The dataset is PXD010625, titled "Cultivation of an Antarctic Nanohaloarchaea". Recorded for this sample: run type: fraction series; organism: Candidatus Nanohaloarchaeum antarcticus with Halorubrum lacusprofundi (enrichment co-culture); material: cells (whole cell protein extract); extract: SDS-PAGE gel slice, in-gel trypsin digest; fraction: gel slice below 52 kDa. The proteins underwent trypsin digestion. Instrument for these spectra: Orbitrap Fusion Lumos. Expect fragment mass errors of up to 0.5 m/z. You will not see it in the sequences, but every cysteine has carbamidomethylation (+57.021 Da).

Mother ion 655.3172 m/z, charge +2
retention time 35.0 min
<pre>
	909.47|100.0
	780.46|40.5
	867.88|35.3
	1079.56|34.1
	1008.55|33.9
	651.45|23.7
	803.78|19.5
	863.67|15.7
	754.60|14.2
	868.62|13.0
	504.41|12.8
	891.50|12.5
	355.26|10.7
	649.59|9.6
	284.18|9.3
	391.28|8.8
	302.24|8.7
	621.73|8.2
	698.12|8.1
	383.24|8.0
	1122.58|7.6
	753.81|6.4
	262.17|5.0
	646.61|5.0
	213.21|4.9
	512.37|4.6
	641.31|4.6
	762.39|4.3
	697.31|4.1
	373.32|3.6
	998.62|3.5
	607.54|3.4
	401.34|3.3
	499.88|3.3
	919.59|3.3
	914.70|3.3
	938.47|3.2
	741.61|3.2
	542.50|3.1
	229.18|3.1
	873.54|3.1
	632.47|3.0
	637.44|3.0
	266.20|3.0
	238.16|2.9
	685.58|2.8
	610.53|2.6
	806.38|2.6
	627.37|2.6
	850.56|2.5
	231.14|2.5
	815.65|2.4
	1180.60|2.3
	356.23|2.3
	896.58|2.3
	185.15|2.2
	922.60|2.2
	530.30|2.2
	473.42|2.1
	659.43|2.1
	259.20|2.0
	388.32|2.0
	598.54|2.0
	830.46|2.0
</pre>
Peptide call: ETAVEEFIESR
Confidence: 99%
PTMs: none | Formula: C56H88N14O22 | Calculated mass: 1308.6198 Da | Precursor mass error: +0.1 ppm | Bond coverage: 9 of 10 | Measured neutral mass: 1308.620 Da | Residues the ladder does not order: S10-R11
Ions assigned: y2 = 262.17, y3 = 391.28, y4 = 504.41, y5 = 651.45, y6 = 780.46, y7 = 909.47, y8 = 1008.55, y9 = 1079.56, y10 = 1180.60, b2 = 231.14, b3 = 302.24, b4 = 401.34, b5 = 530.30, b6 = 659.43, b7 = 806.38, b8 = 919.59, y6-H2O = 762.39, b2-H2O = 213.21, b3-H2O = 284.18, b4-H2O = 383.24, b5-H2O = 512.37, b6-H2O = 641.31, y7-H2O or a8 = 891.50